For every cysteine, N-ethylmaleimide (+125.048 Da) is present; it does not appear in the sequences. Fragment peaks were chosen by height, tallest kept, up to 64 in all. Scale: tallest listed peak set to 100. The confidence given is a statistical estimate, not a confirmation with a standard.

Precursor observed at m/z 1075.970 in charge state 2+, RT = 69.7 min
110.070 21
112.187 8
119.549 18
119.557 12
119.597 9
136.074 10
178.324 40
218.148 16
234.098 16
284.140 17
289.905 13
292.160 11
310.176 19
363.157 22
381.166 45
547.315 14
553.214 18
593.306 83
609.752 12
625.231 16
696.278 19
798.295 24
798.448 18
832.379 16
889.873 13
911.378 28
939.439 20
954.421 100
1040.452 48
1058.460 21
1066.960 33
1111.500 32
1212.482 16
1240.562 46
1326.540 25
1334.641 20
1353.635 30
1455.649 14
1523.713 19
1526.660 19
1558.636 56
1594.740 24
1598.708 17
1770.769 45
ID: GWHGDNMIEATTNMPWYK (fairly confident, 90%)
Chemical formula: C96H135N25O28S2 | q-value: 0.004 | Precursor neutral mass: 2149.925 Da | Order taken from the database: G1-W2, G4-D5, N6-M7, E9-T11, T12-M14, P15-W16, Y17-K18
Identified fragments:
- 110.070: immonium H
- 136.074: immonium Y
- 284.140: internal-PW
- 310.176: y2
- 363.157: b3-H2O
- 381.166: b3
- 553.214: b5
- 593.306: y4
- 798.295: b7
- 911.378: b8
- 939.439: y7
- 954.421: y16++
- 1066.960: parent-H2O++
- 1240.562: y10
- 1353.635: y11
- 1558.636: b14
- 1770.769: y15

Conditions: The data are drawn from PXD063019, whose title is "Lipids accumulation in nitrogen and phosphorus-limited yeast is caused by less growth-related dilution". Organisms in this study: Yarrowia lipolytica and Rhodotorula toruloides. Sample details: strain: IFO0880; material: cells; method: label-free data-dependent acquisition, Orbitrap Fusion Lumos. The proteins were cleaved with trypsin. The experiment used HCD for fragmentation.